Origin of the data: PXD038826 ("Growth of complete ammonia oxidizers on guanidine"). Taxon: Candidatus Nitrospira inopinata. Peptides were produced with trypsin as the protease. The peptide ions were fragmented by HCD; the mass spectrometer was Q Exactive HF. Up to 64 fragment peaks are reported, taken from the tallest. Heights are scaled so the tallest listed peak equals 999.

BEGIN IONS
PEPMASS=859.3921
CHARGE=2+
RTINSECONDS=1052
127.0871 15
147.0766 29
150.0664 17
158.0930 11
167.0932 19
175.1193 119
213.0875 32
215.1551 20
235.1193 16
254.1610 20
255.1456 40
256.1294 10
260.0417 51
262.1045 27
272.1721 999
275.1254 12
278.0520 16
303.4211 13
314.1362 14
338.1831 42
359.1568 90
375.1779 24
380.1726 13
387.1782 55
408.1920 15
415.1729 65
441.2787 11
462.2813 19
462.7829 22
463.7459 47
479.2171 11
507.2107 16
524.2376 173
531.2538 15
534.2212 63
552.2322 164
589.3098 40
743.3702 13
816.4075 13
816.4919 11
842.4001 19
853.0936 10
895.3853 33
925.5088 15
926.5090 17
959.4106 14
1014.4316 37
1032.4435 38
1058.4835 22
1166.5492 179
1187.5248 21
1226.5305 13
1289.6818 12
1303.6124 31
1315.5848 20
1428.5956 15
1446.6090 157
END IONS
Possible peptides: {"GYGHHPYFVEGSDPR": 0.99}
Modifications: none; Chemical formula: C78H104N22O23; Calculated mass: 1716.7645 Da; Backbone bonds with an ion: 7 of 14; From protein: Probable phosphoketolase (NITINOP_0707, A0A0S4KVN5); Location: 227-241; Protein's organism: Candidatus Nitrospira
Peak assignments: {"158.0930": "y1-NH3", "175.1193": "y1", "213.0875": "internal DP", "235.1193": "internal HP", "254.1610": "y2-H2O", "255.1456": "y2-NH3", "272.1721": "y2", "275.1254": "internal HH", "387.1782": "a4", "408.1920": "internal PYF", "415.1729": "b4", "524.2376": "a5", "531.2538": "y5", "534.2212": "b5-H2O", "552.2322": "b5", "959.4106": "b8", "1058.4835": "b9", "1166.5492": "y10", "1187.5248": "b10", "1226.5305": "b11-H2O", "1303.6124": "y11", "1428.5956": "b13-H2O", "1446.6090": "b13"}